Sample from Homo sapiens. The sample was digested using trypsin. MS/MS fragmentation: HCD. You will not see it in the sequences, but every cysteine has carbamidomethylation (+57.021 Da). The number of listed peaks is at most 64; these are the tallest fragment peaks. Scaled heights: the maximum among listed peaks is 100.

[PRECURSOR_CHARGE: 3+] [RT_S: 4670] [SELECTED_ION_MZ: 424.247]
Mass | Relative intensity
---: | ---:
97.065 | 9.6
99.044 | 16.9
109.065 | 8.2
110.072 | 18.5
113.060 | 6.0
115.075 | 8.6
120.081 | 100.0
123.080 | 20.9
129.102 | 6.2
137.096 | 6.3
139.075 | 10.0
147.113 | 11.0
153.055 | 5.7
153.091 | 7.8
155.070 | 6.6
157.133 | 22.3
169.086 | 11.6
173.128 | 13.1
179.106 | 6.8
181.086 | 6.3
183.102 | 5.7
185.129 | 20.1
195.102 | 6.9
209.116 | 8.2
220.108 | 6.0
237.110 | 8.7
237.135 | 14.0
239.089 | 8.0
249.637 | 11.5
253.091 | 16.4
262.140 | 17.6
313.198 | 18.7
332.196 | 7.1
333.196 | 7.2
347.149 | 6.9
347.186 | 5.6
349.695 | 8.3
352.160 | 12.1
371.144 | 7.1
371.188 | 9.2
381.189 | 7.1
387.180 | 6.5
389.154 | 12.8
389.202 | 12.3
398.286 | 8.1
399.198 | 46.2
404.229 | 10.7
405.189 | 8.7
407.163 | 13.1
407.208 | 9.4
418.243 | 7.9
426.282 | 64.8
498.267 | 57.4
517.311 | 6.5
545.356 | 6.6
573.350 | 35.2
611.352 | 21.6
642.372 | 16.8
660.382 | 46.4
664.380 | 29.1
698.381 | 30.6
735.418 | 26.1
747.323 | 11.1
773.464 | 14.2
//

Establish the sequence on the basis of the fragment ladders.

The precursor at m/z 424.247 with charge 3+ has a neutral mass of 1269.719 Da.

y series, C-terminal end first, starting from the mass of water plus a proton (19.018):
y1 147.113: +128.095 = K
y2 262.140: +115.027 = D
y3 399.198: +137.058 = H
y4 498.267: +99.069 = V
y5 611.352: +113.085 = L/I
y6 698.381: +87.029 = S
Final y -> MH+: 572.35 = unidentified residues

b series, read from the N-terminus, starting from a proton (1.007):
b2 313.198: +312.191 = possibly R + R
b3 426.282: +113.084 = L/I
b4 573.350: +147.068 = F
b5 660.382: +87.032 = S
b6 773.464: +113.082 = L/I

Sequence with mass gaps: [gap 312.191]LFSLVHDK. L stands for leucine or isoleucine, which have the same mass.

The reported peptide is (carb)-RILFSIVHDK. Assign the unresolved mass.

(carb)-RI weighs 312.191, for the gap of 312.191.
Whole peptide: calculated 1269.719 Da, measured 1269.719.

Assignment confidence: 0.99
Ion assignments: 120.081: imm. F, 426.282: b3, 498.267: y4, 660.382: b5, 399.198: y3, 573.350: b4, 698.381: y6, 611.352: y5, 313.198: b2, 110.072: imm. H, 262.140: y2, 642.372: b5-H2O, 253.091: int. HD, 773.464: b6, 237.135: int. VH, 352.160: int. VHD, 249.637: y4++, 147.113: y1, 349.695: y6++, 398.286: a3, 418.243: precursor-H2O+++, 381.189: y3-H2O, 545.356: a4, 129.102: y1-H2O